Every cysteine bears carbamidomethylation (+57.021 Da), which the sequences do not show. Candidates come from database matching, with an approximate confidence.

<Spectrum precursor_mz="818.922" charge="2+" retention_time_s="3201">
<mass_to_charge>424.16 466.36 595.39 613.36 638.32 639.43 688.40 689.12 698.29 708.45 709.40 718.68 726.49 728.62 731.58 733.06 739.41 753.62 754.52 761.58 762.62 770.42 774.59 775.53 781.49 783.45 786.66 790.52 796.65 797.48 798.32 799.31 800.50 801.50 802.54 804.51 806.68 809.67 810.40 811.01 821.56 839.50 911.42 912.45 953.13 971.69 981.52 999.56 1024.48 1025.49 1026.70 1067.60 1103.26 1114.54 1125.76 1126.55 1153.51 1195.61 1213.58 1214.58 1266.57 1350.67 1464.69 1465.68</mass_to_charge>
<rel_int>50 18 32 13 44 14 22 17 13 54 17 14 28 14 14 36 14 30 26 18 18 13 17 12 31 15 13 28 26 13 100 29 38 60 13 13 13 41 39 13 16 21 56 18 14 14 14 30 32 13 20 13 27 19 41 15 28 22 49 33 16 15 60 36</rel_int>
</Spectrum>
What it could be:
- SIAVLELICDVHNPG: near certain, 99%
Theoretical neutral mass: 1635.8290 Da | Share of listed intensity explained: 60% | Bond coverage: 11 of 14 | Precursor neutral mass: 1635.829 Da | Stretches of unproven order: S1-V4
Peak assignments: 424.16 is y4 | 466.36 is b5-H2O | 595.39 is b6-H2O | 613.36 is b6 | 638.32 is y6 | 639.43 is y6 isotope | 708.45 is b7-H2O | 709.40 is b7-H2O isotope | 726.49 is b7 | 733.06 is b13²⁺ | 781.49 is b14²⁺ | 798.32 is y7 | 799.31 is y7 isotope | 809.67 is p-H2O²⁺ | 821.56 is b8-H2O | 839.50 is b8 | 911.42 is y8 | 912.45 is y8 isotope | 981.52 is b9-H2O | 999.56 is b9 | 1024.48 is y9 | 1025.49 is y9 isotope | 1114.54 is b10 | 1153.51 is y10 | 1195.61 is b11-H2O | 1213.58 is b11 | 1214.58 is b11 isotope | 1266.57 is y11 | 1350.67 is b12 | 1464.69 is b13 | 1465.68 is b13 isotope

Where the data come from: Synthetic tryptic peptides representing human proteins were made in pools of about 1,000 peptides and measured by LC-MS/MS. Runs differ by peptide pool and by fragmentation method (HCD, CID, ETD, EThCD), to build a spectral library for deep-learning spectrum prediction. MS2 spectra: CID, acquired on Orbitrap Fusion ETD. MS2 resolution: low (0.5 m/z tolerance). Material: synthetic peptides.